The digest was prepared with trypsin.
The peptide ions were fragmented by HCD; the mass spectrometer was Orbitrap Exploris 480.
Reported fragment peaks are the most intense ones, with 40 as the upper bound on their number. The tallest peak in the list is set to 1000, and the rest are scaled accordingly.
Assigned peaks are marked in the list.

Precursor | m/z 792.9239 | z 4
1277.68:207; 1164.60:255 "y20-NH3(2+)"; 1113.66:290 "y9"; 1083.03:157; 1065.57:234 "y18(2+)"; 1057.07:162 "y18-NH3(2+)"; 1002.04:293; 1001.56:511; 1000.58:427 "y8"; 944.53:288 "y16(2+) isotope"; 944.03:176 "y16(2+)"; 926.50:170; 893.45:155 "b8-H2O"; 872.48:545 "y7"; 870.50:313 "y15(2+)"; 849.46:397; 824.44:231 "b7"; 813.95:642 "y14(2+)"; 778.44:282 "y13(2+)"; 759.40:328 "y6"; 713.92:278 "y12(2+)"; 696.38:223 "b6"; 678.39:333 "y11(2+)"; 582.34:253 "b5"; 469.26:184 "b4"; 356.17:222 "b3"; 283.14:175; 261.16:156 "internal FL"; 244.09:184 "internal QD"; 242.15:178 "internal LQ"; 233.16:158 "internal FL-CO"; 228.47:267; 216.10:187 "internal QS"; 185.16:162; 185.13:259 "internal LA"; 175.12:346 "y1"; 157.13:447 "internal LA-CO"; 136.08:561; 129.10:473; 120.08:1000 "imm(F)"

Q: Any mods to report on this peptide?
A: Nope.

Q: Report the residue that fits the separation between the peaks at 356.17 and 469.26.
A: The spacing of 113.09 matches leucine or isoleucine (L/I), whose residue mass is 113.08.

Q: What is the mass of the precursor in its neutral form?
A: In daltons, 3167.666, from (m/z − 1.00728) × 4.

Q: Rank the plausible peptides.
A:
1) FAHLLNQSQQDFLAEAELLKLQEEVVR [secure, 99%]

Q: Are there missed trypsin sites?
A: The count is 1, after K20.

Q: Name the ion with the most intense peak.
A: The signal at m/z 120.08 is annotated imm(F): the immonium ion of phenylalanine.

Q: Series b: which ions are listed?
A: b3, b4, b5, b6 and b7.

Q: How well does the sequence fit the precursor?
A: That is an error of +1.6 ppm, since the calculated m/z is 792.9227.